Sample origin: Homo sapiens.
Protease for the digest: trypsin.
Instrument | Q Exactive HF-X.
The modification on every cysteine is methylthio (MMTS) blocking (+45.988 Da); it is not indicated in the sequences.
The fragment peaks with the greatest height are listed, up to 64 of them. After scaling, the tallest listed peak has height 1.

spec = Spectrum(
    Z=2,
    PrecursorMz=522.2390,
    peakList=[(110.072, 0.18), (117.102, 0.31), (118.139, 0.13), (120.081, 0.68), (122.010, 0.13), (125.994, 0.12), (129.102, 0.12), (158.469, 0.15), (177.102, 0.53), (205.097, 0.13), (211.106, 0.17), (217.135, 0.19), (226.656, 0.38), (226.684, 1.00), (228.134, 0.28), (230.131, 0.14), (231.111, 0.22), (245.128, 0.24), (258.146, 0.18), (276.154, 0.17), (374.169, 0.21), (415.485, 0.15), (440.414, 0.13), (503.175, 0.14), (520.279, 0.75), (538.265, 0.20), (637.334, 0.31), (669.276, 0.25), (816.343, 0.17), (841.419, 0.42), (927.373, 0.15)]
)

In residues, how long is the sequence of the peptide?
Number of residues: 8.

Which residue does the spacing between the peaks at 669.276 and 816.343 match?
The spacing of 147.067 matches phenylalanine (F), whose residue mass is 147.068.

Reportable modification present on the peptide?
No modifications to list.

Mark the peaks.
276.15 [y2]; 520.28 [y4]; 669.28 [y5]; 816.34 [y6]; 228.13 [b2]; 129.10 [y1-H2O]; 258.15 [y2-H2O]; 927.37 [y7-NH3]; 211.11 [b2-NH3]; 374.17 [PFE internal]; 120.08 [Imm-F]

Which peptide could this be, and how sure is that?
VQFCPFEK
Confidence: 99%